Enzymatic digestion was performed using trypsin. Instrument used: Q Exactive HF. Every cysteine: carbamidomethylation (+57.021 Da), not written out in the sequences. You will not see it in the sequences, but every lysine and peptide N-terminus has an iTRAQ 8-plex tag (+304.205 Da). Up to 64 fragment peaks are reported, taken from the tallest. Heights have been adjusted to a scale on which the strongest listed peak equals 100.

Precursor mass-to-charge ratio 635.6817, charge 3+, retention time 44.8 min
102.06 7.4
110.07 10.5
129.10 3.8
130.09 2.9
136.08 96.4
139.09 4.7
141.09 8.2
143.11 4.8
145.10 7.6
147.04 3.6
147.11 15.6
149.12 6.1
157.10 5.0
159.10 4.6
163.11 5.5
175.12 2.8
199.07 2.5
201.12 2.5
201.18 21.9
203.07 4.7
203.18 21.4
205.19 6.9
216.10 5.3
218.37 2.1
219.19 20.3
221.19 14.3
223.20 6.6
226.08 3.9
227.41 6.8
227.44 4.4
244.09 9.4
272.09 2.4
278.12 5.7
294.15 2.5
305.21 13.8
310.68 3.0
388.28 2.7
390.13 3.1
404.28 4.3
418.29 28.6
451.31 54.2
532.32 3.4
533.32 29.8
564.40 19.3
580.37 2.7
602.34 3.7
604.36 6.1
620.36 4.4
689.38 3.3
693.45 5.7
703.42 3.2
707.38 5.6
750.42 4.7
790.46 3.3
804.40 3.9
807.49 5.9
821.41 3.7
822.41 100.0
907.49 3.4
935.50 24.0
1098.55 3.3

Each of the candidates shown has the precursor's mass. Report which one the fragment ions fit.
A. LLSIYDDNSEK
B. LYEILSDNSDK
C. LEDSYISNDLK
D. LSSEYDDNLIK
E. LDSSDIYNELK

Result: E, LDSSDIYNELK.

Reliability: 0.99
Fragment annotation: 822.41 = b(5), 136.08 = imm(Y), 451.31 = y(1), 533.32 = b(2), 418.29 = b(1), 935.50 = b(6), 564.40 = y(2), 305.21 = whole tag, 244.09 = int(NE), 102.06 = imm(E), 807.49 = y(4), 693.45 = y(3), 707.38 = b(4), 216.10 = int(NE-CO), 620.36 = b(3), 804.40 = b(5)-H2O, 602.34 = b(3)-H2O, 1098.55 = b(7), 790.46 = y(4)-NH3, 689.38 = b(4)-H2O